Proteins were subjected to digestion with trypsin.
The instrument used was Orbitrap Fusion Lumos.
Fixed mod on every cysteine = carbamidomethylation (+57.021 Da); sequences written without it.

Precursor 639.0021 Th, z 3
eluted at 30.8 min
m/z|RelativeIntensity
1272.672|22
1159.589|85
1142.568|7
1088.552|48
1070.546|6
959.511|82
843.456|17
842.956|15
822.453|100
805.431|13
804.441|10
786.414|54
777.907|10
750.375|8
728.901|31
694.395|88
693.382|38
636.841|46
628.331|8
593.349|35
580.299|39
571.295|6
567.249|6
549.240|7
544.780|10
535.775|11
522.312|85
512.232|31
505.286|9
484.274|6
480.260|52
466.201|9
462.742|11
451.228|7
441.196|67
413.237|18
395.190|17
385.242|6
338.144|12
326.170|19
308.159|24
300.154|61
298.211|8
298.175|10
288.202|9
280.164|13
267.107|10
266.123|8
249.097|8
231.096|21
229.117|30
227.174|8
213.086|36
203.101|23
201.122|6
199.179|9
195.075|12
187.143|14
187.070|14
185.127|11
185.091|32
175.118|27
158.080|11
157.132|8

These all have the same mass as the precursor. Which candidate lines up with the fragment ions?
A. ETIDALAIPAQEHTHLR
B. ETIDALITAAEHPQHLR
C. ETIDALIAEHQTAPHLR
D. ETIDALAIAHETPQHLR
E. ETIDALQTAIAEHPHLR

The answer is C. b and y ions matched to peaks: 11 for A, 11 for B, 19 for C, 11 for D and 10 for E.

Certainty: near certain, 99%
Ions assigned:
| m/z | ion |
|---|---|
| 157.132 | int(AL-CO) |
| 175.118 | y1 |
| 185.127 | int(AL) |
| 187.070 | int(DA) |
| 199.179 | int(LI-CO) |
| 201.122 | int(ID-CO) |
| 203.101 | a2 |
| 213.086 | b2-H2O |
| 227.174 | int(LI) |
| 229.117 | int(ID) |
| 231.096 | b2 |
| 249.097 | int(EH-H2O) |
| 266.123 | int(HQ) |
| 267.107 | int(EH) |
| 288.202 | y2 |
| 298.211 | int(ALI) |
| 300.154 | int(IDA) |
| 326.170 | b3-H2O |
| 338.144 | int(AEH) |
| 413.237 | int(IDAL) |
| 441.196 | b4-H2O |
| 451.228 | int(IAEH) |
| 466.201 | int(AEHQ) |
| 480.260 | y8^2 |
| 505.286 | y4-NH3 |
| 512.232 | b5-H2O |
| 522.312 | y4 |
| 535.775 | y9-H2O^2 |
| 544.780 | y9^2 |
| 571.295 | y10-H2O^2 |
| 580.299 | y10^2 |
| 593.349 | y5 |
| 628.331 | y11-NH3^2 |
| 636.841 | y11^2 |
| 693.382 | y12^2 |
| 694.395 | y6 |
| 728.901 | y13^2 |
| 777.907 | y14-NH3^2 |
| 786.414 | y14^2 |
| 804.441 | y7-H2O |
| 805.431 | y7-NH3 |
| 822.453 | y7 |
| 842.956 | y15^2 |
| 843.456 | y15^2 iso1 |
| 959.511 | y8 |
| 1070.546 | y9-H2O |
| 1088.552 | y9 |
| 1142.568 | y10-NH3 |
| 1159.589 | y10 |
| 1272.672 | y11 |